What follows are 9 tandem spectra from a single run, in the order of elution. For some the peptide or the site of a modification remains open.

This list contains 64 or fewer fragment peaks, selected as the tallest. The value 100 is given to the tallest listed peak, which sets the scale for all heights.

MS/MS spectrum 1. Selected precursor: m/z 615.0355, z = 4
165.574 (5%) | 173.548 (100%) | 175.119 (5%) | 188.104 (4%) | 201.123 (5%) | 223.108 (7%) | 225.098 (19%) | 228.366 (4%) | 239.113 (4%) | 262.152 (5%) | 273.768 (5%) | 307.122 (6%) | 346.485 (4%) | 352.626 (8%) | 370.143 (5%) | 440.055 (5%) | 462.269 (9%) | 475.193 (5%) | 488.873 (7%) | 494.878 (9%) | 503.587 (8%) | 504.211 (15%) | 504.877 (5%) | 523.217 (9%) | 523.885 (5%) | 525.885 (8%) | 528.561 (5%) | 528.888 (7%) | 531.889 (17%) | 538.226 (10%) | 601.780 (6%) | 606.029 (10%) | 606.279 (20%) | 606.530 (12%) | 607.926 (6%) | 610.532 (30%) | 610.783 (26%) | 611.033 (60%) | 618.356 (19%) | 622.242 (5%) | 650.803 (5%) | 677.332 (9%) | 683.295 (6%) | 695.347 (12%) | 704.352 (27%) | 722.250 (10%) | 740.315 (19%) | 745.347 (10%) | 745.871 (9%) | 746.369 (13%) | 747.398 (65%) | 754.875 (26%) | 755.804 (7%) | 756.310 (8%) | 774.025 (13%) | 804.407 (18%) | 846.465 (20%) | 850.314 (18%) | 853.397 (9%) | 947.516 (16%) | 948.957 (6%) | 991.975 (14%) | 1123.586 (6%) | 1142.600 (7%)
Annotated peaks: [(175.119, "y(1)"), (262.152, "y(2)"), (462.269, "y(4)"), (618.356, "y(5)"), (747.398, "y(6)"), (846.465, "y(7)"), (947.516, "y(8)"), (704.352, "y(12)++"), (754.875, "y(13)++"), (503.587, "y(13)+++"), (804.407, "y(14)++"), (991.975, "y(17)++"), (774.025, "y(20)+++"), (225.098, "b(2)"), (475.193, "b(4)"), (722.250, "b(6)"), (850.314, "b(7)"), (755.804, "b(13)++"), (504.211, "b(13)+++"), (1123.586, "y(10)-H2O"), (695.347, "y(12)-H2O++"), (745.871, "y(13)-H2O++"), (746.369, "y(13)-NH3++"), (352.626, "b(6)-H2O++"), (610.532, "precursor-H2O++++"), (610.783, "precursor-NH3++++"), (201.123, "int. VT"), (239.113, "int. TH"), (611.033, "precursor-NH3++++ 13C"), (756.310, "b(13)++ 13C")]
First choice: HSSYSC(cam)QVTHEGHTVEK(fo)SLSR
Confidence: strong
Close rivals: HSSYSC(cam)QVTHEGHTVEKS(fo)LSR, very weak
The doubt is over which residue is modified.
Mods: carbamidomethylation on C6 and formylation on K17 | Monoisotopic mass: 2456.1139 Da | Precursor mass error: -0.4 ppm | Matched intensity: 58% | Cleavages seen: 14 of 20 | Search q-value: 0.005 | Neutral mass: 2456.113 Da

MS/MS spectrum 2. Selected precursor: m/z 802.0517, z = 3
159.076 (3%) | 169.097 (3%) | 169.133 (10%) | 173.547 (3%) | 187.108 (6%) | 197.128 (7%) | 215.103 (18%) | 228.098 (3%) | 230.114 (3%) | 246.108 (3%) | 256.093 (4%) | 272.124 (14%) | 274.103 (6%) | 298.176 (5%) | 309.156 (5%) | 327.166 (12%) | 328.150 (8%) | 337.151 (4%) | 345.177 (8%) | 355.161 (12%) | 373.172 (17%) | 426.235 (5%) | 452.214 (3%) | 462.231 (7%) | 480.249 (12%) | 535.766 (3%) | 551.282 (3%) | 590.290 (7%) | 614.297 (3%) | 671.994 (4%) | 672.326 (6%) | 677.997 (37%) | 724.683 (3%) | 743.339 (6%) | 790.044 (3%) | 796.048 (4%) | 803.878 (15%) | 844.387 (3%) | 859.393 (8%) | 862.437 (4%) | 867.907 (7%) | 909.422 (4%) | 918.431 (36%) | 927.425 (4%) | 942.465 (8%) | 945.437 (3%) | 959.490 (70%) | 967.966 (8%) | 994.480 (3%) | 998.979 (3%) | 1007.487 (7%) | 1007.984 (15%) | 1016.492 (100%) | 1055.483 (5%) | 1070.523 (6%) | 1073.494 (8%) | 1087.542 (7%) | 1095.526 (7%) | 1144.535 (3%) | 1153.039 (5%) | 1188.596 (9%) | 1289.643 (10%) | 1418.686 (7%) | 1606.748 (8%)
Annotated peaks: [(462.231, "y(4)"), (590.290, "y(5)"), (862.437, "y(7)"), (959.490, "y(8)"), (480.249, "y(8)++"), (1087.542, "y(9)"), (1188.596, "y(10)"), (1289.643, "y(11)"), (1418.686, "y(12)"), (1606.748, "y(14)"), (803.878, "y(14)++"), (867.907, "y(15)++"), (918.431, "y(16)++"), (967.966, "y(17)++"), (1016.492, "y(18)++"), (1095.526, "y(20)++"), (1153.039, "y(21)++"), (215.103, "b(2)"), (272.124, "b(3)"), (373.172, "b(4)"), (942.465, "y(8)-NH3"), (1070.523, "y(9)-NH3"), (535.766, "y(9)-NH3++"), (859.393, "y(15)-NH3++"), (909.422, "y(16)-H2O++"), (1007.487, "y(18)-H2O++"), (1007.984, "y(18)-NH3++"), (1144.535, "y(21)-NH3++"), (355.161, "b(4)-H2O"), (452.214, "b(5)-H2O"), (551.282, "b(6)-H2O"), (187.108, "a(2)"), (345.177, "a(4)"), (796.048, "precursor-H2O+++"), (159.076, "int. GT"), (169.133, "int. PV-CO"), (197.128, "int. PV"), (230.114, "int. TQ"), (256.093, "int. DGT-H2O"), (274.103, "int. DGT"), (298.176, "int. TPV"), (309.156, "int. TQP-H2O"), (327.166, "int. TQP"), (426.235, "int. PVTQ"), (614.297, "int. PVTQGM")]
First choice: VDGTPVTQGMETTQPSK(cam)QSNNK
Confidence: moderate
Neutral mass: 2403.133 Da

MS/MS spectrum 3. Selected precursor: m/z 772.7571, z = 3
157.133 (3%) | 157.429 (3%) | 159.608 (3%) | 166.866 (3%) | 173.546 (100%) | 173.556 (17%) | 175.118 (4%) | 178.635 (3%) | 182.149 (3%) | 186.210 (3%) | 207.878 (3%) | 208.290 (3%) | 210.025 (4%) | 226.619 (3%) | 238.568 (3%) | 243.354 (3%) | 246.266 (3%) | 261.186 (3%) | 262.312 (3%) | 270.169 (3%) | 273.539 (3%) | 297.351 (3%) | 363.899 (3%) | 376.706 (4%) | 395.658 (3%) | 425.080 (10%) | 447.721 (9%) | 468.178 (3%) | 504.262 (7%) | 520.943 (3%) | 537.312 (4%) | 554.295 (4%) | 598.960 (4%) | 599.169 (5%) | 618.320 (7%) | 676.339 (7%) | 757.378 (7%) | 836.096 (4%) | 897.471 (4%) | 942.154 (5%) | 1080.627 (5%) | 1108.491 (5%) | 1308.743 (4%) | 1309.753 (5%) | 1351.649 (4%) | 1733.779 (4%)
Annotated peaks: [(1080.627, "y(10)"), (1308.743, "y(12)"), (757.378, "b(6)"), (447.721, "b(7)++"), (504.262, "b(8)++"), (618.320, "b(10)++"), (897.471, "b(16)++"), (1309.753, "y(12) 13C")]
First choice: RVC(cam)QNVHLVESTSLLGLVYK via the M+1 peak
Confidence: strong
Mods: carbamidomethylation on C3 | Monoisotopic mass: 2314.2467 Da | Matched intensity: 16% | Cleavages seen: 5 of 19 | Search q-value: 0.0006 | Protein: Antiviral innate immune response effector IFIT1 (Ifit1, Q64282) | Residues: 418-437 | Neutral mass: 2315.249 Da (M+1 peak)

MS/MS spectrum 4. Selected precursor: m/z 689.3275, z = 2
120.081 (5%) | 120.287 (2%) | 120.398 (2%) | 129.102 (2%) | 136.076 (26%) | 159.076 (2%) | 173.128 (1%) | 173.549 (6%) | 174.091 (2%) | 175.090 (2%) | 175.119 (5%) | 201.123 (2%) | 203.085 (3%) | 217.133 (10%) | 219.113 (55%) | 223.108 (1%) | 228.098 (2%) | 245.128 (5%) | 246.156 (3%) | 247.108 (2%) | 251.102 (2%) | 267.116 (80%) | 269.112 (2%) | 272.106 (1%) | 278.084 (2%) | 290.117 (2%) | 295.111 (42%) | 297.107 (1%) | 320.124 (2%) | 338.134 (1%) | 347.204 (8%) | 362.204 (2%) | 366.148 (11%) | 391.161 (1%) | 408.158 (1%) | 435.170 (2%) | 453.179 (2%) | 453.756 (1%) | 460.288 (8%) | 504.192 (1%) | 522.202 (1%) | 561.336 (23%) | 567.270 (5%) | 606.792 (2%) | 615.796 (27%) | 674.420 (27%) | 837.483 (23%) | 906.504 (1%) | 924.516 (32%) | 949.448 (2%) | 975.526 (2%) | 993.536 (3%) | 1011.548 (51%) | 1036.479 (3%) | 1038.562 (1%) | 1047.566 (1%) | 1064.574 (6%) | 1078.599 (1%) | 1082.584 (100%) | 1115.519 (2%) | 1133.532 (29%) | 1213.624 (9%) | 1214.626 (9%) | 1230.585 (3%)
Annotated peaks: [(362.204, "y(3)"), (949.448, "y(8)"), (1036.479, "y(9)"), (1133.532, "y(10)"), (567.270, "y(10)++"), (1230.585, "y(11)"), (615.796, "y(11)++"), (245.128, "b(2)"), (129.102, "y(1)-H2O"), (1115.519, "y(10)-H2O"), (606.792, "y(11)-H2O++"), (217.133, "a(2)"), (120.081, "immonium F")]
First choice: FPPSSEELETNK
Confidence: moderate
Neutral mass: 1376.640 Da

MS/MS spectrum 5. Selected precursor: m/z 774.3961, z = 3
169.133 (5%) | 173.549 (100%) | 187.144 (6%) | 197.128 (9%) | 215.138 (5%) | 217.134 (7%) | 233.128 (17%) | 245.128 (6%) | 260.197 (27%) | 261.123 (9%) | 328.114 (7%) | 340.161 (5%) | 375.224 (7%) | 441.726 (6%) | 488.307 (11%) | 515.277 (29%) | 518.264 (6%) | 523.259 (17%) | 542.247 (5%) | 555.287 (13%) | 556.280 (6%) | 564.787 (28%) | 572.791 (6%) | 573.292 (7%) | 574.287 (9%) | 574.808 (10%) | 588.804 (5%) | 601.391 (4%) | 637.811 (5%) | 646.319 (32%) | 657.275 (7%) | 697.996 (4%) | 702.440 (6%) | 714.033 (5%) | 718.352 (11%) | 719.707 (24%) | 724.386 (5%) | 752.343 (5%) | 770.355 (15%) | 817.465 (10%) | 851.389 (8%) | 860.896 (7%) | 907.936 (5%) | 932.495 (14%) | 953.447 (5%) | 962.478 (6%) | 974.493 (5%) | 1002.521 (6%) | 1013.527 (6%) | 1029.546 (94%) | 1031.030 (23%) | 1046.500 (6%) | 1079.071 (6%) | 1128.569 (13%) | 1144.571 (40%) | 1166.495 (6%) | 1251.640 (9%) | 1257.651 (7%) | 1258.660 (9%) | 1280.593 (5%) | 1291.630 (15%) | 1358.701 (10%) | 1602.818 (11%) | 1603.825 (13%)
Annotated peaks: [(260.197, "y(2)"), (375.224, "y(3)"), (488.307, "y(4)"), (601.391, "y(5)"), (702.440, "y(6)"), (817.465, "y(7)"), (932.495, "y(8)"), (1029.546, "y(9)"), (515.277, "y(9)++"), (1144.571, "y(10)"), (572.791, "y(10)++"), (1257.651, "y(11)"), (1358.701, "y(12)"), (1602.818, "y(14)"), (719.707, "y(20)+++"), (261.123, "b(2)"), (718.352, "b(7)"), (962.478, "b(9)"), (588.804, "b(11)++"), (1291.630, "b(12)"), (646.319, "b(12)++"), (1046.500, "b(10)-NH3"), (523.259, "b(10)-H2O++"), (637.811, "b(12)-NH3++"), (851.389, "b(16)-H2O++"), (907.936, "b(17)-H2O++"), (233.128, "a(2)"), (187.144, "int. TI-CO"), (197.128, "int. TI-H2O"), (215.138, "int. TI"), (217.134, "int. PF-CO"), (245.128, "int. PF"), (328.114, "int. DPD"), (340.161, "int. PGGQ"), (542.247, "int. PDDTI"), (555.287, "int. PGGQSK"), (574.287, "int. PFTID"), (573.292, "y(10)++ 13C"), (1258.660, "y(11) 13C"), (1603.825, "y(14) 13C")]
First choice: YPGGQSKPFTIDPDDTILDLK via the M+1 peak
Confidence: very strong
Mods: none | Monoisotopic mass: 2319.1634 Da | Matched intensity: 65% | Cleavages seen: 14 of 20 | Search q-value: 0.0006 | Protein: 2'-5'-oligoadenylate synthase-like protein 2 (Oasl2, Q9Z2F2) | Residues: 441-461 | Neutral mass: 2320.166 Da (M+1 peak)

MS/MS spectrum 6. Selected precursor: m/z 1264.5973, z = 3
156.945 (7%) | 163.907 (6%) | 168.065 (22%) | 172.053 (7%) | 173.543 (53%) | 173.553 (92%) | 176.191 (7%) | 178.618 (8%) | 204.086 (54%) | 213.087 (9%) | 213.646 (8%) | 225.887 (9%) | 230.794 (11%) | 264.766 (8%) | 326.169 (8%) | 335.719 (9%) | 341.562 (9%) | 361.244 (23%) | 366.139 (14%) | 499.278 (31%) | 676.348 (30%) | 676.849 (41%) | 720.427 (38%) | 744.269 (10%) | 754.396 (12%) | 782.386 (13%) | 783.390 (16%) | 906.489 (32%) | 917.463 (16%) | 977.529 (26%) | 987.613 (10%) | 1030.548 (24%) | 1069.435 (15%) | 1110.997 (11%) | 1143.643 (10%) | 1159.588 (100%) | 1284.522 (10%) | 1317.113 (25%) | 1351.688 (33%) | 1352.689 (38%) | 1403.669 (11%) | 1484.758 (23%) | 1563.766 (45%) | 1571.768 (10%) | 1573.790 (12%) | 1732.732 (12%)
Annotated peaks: [(361.244, "y(3)"), (720.427, "y(6)"), (906.489, "y(8)"), (977.529, "y(9)"), (1351.688, "y(12)"), (676.348, "y(12)++"), (1563.766, "y(14)"), (782.386, "y(14)++"), (499.278, "b(4)"), (754.396, "b(7)"), (917.463, "b(8)"), (1030.548, "b(9)"), (1159.588, "b(10)"), (1484.758, "b(13)"), (1571.768, "b(14)"), (1352.689, "b(12)-NH3"), (676.849, "b(12)-NH3++"), (213.087, "int. PD"), (326.169, "int. PLD")]
First choice: RGWVPASYLEPLDSPDEAEDPDPNYAGEPYVTIK via the M+1 peak
Confidence: strong
Mods: none | Monoisotopic mass: 3789.7686 Da | Matched intensity: 54% | Cleavages seen: 13 of 33 | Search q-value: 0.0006 | Protein: Neutrophil cytosol factor 1 (Ncf1, Q09014) | Residues: 202-235 | Neutral mass: 3790.770 Da (M+1 peak)

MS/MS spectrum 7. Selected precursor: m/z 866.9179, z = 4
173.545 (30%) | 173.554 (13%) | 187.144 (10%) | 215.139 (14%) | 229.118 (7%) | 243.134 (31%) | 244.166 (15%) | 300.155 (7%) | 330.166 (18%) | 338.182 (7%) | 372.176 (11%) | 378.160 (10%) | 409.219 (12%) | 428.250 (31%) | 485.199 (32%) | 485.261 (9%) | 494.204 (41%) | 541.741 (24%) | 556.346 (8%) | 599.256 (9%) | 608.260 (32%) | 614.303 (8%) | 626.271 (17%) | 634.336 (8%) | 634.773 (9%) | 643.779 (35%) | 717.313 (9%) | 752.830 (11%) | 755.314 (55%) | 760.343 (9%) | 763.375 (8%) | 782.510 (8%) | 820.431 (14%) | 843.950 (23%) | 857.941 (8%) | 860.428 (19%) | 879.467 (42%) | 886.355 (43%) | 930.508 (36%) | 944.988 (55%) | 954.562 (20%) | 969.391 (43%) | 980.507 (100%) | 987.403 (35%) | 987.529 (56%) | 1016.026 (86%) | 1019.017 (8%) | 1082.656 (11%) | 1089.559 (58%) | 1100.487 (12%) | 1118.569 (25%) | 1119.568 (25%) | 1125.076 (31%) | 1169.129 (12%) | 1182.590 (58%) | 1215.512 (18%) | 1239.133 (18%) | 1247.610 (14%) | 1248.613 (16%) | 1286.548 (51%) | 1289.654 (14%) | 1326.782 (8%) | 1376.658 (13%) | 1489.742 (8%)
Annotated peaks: [(244.166, "y(2)"), (428.250, "y(4)"), (556.346, "y(5)"), (782.510, "y(7)"), (954.562, "y(9)"), (1082.656, "y(10)"), (1326.782, "y(12)"), (843.950, "y(15)++"), (879.467, "y(16)++"), (944.988, "y(17)++"), (980.507, "y(18)++"), (1016.026, "y(19)++"), (1089.559, "y(20)++"), (1125.076, "y(21)++"), (1182.590, "y(22)++"), (1239.133, "y(23)++"), (1289.654, "y(24)++"), (338.182, "b(3)"), (409.219, "b(4)"), (626.271, "b(6)"), (755.314, "b(7)"), (378.160, "b(7)++"), (886.355, "b(8)"), (987.403, "b(9)"), (494.204, "b(9)++"), (1100.487, "b(10)"), (1215.512, "b(11)"), (608.260, "b(11)++"), (1286.548, "b(12)"), (643.779, "b(12)++"), (717.313, "b(13)++"), (752.830, "b(14)++"), (485.199, "b(9)-H2O++"), (541.741, "b(10)-H2O++"), (599.256, "b(11)-H2O++"), (634.773, "b(12)-H2O++"), (187.144, "int. TL-CO"), (215.139, "int. TL"), (229.118, "int. LD"), (300.155, "int. LDA"), (330.166, "int. TLD")]
First choice: HSLAGC(cam)EMTLDAFAAMAC(cam)AEMLKGDLLKPSPK via the M+1 peak
Confidence: very strong
Mods: carbamidomethylation on C6 and carbamidomethylation on C18 | Monoisotopic mass: 3462.6478 Da | Matched intensity: 72% | Cleavages seen: 21 of 31 | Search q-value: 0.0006 | Protein: E3 ubiquitin-protein ligase RNF213 (Rnf213, E9Q555) | Residues: 3799-3830 | Neutral mass: 3463.642 Da (M+1 peak)

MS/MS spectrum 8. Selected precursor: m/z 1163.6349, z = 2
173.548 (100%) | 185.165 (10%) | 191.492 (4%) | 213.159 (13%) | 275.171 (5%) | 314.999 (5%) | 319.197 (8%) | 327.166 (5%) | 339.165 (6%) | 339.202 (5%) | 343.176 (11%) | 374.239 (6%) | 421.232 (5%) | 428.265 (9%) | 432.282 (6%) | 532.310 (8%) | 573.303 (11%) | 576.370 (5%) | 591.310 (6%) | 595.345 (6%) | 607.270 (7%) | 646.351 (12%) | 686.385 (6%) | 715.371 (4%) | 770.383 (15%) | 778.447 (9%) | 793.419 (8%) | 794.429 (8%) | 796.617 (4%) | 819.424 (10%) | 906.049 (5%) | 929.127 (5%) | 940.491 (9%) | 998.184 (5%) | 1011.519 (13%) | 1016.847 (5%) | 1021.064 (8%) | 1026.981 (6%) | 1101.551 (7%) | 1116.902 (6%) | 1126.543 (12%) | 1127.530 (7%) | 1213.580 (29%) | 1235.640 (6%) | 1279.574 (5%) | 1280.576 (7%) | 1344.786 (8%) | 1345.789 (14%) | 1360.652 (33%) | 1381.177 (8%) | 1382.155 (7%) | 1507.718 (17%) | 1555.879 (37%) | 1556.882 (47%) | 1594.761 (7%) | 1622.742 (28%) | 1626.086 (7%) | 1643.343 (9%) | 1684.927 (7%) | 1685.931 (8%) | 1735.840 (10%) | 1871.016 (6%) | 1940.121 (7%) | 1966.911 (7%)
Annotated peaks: [(319.197, "y(3)"), (432.282, "y(4)"), (595.345, "y(5)"), (1344.786, "y(12)"), (1555.879, "y(14)"), (778.447, "y(14)++"), (1684.927, "y(15)"), (343.176, "b(3)"), (770.383, "b(7)"), (1345.789, "y(12) 13C"), (1556.882, "y(14) 13C"), (1685.931, "y(15) 13C")]
First choice: VWGIGQEPNPVQLLQAYIATK via the M+1 peak
Confidence: strong
Mods: none | Monoisotopic mass: 2324.2529 Da | Matched intensity: 24% | Cleavages seen: 7 of 20 | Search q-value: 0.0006 | Protein: Tripartite motif-containing protein 14 (Trim14, Q8BVW3) | Residues: 163-183 | Neutral mass: 2325.255 Da (M+1 peak)

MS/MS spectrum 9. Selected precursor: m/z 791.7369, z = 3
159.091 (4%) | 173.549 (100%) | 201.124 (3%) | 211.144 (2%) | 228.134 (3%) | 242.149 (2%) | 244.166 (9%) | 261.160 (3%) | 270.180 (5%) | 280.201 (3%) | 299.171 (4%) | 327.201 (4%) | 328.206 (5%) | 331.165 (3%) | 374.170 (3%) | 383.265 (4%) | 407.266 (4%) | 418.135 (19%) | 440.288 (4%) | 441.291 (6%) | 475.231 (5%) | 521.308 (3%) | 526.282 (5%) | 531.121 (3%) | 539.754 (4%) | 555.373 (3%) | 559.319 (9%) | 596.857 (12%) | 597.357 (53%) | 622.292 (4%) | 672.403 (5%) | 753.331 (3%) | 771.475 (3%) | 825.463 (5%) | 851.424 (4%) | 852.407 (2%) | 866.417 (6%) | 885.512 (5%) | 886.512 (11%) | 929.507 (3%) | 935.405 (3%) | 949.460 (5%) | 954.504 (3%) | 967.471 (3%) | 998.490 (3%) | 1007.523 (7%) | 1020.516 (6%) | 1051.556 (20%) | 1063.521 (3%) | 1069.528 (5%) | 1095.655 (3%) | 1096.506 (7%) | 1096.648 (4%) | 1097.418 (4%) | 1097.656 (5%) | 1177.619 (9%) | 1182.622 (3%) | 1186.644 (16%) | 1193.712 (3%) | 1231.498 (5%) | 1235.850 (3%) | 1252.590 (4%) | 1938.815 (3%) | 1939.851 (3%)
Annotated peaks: [(244.166, "y(2)"), (1007.523, "y(8)"), (1177.619, "y(10)"), (622.292, "b(5)"), (753.331, "b(6)"), (866.417, "b(7)"), (967.471, "b(8)"), (1096.506, "b(9)"), (1252.590, "b(11)"), (949.460, "b(8)-H2O"), (475.231, "b(8)-H2O++"), (539.754, "b(9)-H2O++"), (159.091, "immonium W")]
First choice: HNLQEMLTEVGLSVDYWLPK via the M+1 peak
Confidence: strong
Mods: none | Monoisotopic mass: 2371.1882 Da | Matched intensity: 15% | Cleavages seen: 9 of 19 | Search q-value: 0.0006 | Neutral mass: 2372.189 Da (M+1 peak)

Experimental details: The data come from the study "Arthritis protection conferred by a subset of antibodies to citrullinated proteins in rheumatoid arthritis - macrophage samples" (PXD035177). The sample derives from Mus musculus. Protein cleavage by trypsin. Mass spectrometer Orbitrap Fusion Lumos, fragmentation HCD.